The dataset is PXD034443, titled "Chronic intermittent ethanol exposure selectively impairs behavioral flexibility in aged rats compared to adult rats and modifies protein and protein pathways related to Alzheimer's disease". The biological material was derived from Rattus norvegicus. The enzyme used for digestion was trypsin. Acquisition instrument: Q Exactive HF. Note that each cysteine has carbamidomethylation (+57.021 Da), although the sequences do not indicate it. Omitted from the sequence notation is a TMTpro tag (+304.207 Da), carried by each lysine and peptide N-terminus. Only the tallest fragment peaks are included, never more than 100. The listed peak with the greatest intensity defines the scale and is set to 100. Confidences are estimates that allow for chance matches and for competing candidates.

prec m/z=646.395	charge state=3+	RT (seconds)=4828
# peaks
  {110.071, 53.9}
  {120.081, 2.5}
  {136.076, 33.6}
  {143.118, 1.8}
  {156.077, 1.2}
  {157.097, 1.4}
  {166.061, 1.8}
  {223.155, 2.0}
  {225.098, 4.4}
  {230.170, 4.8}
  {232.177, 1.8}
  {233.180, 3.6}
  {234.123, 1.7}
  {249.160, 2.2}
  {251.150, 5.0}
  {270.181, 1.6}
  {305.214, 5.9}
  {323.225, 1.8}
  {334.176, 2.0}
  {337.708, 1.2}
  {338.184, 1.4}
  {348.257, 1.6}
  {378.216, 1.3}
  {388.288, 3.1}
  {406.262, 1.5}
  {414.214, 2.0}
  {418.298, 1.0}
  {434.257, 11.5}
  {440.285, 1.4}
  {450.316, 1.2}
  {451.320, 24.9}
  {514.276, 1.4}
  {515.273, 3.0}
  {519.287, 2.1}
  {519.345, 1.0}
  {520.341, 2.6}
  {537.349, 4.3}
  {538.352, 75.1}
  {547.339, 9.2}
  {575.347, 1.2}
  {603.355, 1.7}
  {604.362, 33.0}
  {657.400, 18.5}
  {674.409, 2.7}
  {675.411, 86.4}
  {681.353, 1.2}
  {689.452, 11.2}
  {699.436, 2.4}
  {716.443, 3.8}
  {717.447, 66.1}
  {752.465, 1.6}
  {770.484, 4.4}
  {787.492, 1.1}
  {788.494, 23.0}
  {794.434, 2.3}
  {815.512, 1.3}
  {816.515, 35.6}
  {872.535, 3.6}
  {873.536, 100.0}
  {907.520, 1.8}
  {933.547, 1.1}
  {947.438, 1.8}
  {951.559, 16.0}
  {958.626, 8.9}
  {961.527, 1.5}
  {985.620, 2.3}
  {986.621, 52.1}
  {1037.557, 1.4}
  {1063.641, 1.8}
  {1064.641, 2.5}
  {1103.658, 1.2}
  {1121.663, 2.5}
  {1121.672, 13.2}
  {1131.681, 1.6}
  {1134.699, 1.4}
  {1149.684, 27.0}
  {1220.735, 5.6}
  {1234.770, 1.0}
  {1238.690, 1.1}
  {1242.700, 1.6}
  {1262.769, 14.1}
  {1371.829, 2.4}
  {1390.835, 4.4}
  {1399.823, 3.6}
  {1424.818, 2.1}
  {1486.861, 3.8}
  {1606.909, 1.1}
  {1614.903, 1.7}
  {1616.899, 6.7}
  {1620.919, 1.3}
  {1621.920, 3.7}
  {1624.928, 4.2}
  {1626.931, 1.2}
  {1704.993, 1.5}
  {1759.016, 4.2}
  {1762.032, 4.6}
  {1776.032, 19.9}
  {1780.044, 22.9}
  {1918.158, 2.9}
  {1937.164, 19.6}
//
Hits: {"ELGIVGLYLHSK": "99%"}
Molecular formula: C78[13C]14H151N17[15N]4O23
Calculated mass: 1936.1643 Da
Intensity explained: 82%
Cleavages seen: 11 of 11
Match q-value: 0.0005
From protein: Microtubule-associated protein (Map4, A0A8I5ZRQ1)
Location: 415-426
Order not shown by the fragments: none
Fragment ions: y1 (451.320) | y2 (538.352) | y3 (675.411) | y4 (788.494) | y5 (951.559) | y6 (1064.641) | y7 (1121.663) | y8 (1220.735) | y10 (1390.835) | y11^2 (752.465) | b1 (434.257) | b2 (547.339) | b3 (604.362) | b4 (717.447) | b5 (816.515) | b6 (873.536) | b7 (986.621) | b8 (1149.684) | b9 (1262.769) | b10 (1399.823) | b11 (1486.861) | y2-H2O (520.341) | y3-H2O (657.400) | y4-H2O (770.484) | y5-H2O (933.547) | y7-H2O (1103.658) | b4-H2O (699.436) | b8-H2O (1131.681) | a1 (406.262) | a2 (519.345) | a4 (689.452) | a7 (958.626) | a9 (1234.770) | a10 (1371.829) | prec (1937.164) | int. VG (157.097) | int. LH-CO (223.155) | int. HS (225.098) | int. LH (251.150) | int. GIV (270.181) | int. GLY (334.176) | int. LHS (338.184) | int. YLH (414.214) | Imm-H (110.071) | Imm-Y (136.076) | whole tag (305.214)